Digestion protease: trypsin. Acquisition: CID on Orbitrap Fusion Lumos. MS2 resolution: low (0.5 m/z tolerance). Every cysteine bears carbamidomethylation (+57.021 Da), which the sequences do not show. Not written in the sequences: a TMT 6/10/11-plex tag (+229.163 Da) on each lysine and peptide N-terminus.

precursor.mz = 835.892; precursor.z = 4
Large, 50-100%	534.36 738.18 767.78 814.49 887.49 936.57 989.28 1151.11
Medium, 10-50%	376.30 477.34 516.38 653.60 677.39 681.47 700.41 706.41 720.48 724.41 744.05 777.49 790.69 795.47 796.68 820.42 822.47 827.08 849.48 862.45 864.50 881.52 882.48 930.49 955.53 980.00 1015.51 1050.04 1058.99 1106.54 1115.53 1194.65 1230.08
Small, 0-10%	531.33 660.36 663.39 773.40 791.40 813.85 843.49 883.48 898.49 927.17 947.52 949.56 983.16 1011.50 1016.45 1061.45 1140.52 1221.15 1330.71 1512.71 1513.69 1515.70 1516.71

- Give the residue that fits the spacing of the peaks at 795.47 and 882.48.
  The gap is 87.01, which matches serine (S), residue mass 87.03.

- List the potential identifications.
  DSQDASAEQSDHDDEVASLASASGGFGTK
Confidence: 0.99
Other candidates: none

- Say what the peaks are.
  376.30 -> y1; 477.34 -> y2; 516.38 -> y3-H2O; 534.36 -> y3; 660.36 -> y18+++; 663.39 -> y4-H2O; 681.47 -> y4; 720.48 -> y5-H2O; 777.49 -> y6-H2O; 795.47 -> y6; 864.50 -> y7-H2O; 882.48 -> y7; 883.48 -> y7 isotope; 930.49 -> b15++; 980.00 -> b16++; 989.28 -> y18++; 1015.51 -> b17++ or b8-H2O; 1050.04 -> b18-H2O++; 1058.99 -> b18++; 1106.54 -> b19-H2O++; 1115.53 -> b19++; 1151.11 -> b20++; 1194.65 -> b21++; 1221.15 -> b22-H2O++; 1230.08 -> b22++; 1330.71 -> b25++

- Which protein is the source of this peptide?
  Enhancer of mRNA-decapping protein 4 (EDC4, Q6P2E9), residues 870 to 898.

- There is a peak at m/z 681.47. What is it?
  At m/z 681.47: y4, corresponding to the last 4 residues (FGTK), charge 1+.

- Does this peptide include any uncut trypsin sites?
  None.